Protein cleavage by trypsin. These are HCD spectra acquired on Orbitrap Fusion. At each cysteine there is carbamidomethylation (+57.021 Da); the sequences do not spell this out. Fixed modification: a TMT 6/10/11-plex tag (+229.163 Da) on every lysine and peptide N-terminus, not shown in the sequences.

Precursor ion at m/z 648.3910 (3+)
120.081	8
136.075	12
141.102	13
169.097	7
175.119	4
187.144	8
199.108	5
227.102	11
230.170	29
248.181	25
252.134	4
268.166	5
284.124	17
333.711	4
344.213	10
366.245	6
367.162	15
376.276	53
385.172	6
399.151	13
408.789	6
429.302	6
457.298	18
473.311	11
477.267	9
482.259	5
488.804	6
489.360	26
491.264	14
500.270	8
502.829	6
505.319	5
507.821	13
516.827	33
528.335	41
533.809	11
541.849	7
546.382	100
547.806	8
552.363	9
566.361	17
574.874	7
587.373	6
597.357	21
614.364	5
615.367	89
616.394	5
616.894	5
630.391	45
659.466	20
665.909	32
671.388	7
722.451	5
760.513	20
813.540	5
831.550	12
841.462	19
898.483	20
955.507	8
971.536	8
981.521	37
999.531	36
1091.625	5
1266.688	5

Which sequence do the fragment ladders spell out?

Charge 3+ and m/z 648.3910 put the neutral mass of the precursor at 1942.151 Da.

We read the y series from the C-terminus, starting from water plus a proton (19.018):
y1 376.276: +357.258 = K(+229.16)
y2 489.360: +113.084 = L/I
y3 546.382: +57.022 = G
y4 659.466: +113.084 = L/I
y5 760.513: +101.047 = T
y6 831.550: +71.037 = A
Remaining mass between the last y ion and MH+: 1111.61 = residues left unassigned

Reading from the N-terminal end, the b series starts at a proton (1.007):
b1 344.213: +343.206 = N with the terminal +229.16
b2 457.298: +113.085 = L/I
b3 528.335: +71.037 = A
b4 615.367: +87.032 = S
b6 841.462: +226.095 = tentatively E + P, order unknown
b7 898.483: +57.021 = G
b8 999.531: +101.048 = T

Given the precursor mass, the b ion at 999.531 and the y ion at 831.550 break bonds that are 113.08 apart: L/I

Reading, N- to C-terminus: NLAS[gap 226.095]GTLATLGLK (unresolved stretches are given as masses). I and L are not distinguished.

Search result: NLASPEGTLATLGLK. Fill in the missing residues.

Gap 226.095 -> PE (226.095)
Peptide mass: 1942.150 Da (calculated).

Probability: 99%
Ions assigned: {"199.108": "internal PE-28", "227.102": "internal PE", "230.170": "intact tag", "284.124": "internal PEG", "344.213": "b1", "376.276": "y1", "385.172": "internal ASPE", "429.302": "a2", "457.298": "b2", "489.360": "y2", "528.335": "b3", "546.382": "y3", "587.373": "a4", "597.357": "b4-18", "615.367": "b4", "659.466": "y4", "760.513": "y5", "813.540": "y6-18", "831.550": "y6", "841.462": "b6", "898.483": "b7", "971.536": "a8", "981.521": "b8-18", "999.531": "b8", "1266.688": "b11-18"}